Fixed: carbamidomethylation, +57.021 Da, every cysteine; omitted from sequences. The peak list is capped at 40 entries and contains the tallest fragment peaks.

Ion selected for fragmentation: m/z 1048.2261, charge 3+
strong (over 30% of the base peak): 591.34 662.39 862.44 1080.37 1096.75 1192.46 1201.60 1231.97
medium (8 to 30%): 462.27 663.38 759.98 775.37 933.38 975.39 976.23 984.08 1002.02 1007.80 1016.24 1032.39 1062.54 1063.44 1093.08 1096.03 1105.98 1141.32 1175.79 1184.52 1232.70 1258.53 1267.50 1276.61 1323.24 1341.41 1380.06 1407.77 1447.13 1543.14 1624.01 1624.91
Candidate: TVQGLEIELQ(+0.98)SQLALKQSLEASLAETEGR, about even; or TVQGLEIELQSQ(+0.98)LALKQSLEASLAETEGR, less likely; or TVQGLEIELQSQLALKQSLEASLAETEGR selected as M+1, less likely; or TVQGLEIELQSQLALKQ(+0.98)SLEASLAETEGR, less likely
From protein: Keratin, type I cytoskeletal 10 (Krt10, P02535); Position in protein: 369-397; Protein's organism: Mus musculus
Peak assignments (first sequence): y4 at 462.27; y5 at 591.34; y6 at 662.39; y6 M+1 at 663.38; y14^2 at 759.98; y7 at 775.37; y8 at 862.44; y9 at 933.38; y19^2 at 1016.24; y10 at 1062.54; y10 M+1 at 1063.44; y20^2 at 1080.37; b20-H2O^2 at 1096.75; b20^2 at 1105.98; b21^2 at 1141.32; b22-H2O^2 or y11 at 1175.79; b22^2 at 1184.52; y22^2 at 1201.60; y23^2 at 1258.53; b24^2 at 1276.61; b25^2 at 1341.41; y26^2 at 1407.77

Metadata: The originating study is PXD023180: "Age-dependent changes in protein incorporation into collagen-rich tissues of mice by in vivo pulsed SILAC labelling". Origin (species): Mus musculus. Sample details: treatment: pulsed SILAC heavy lysine diet. Proteins were digested with trypsin. Fragmentation by CID. Fragment m/z values are accurate only to about 0.5.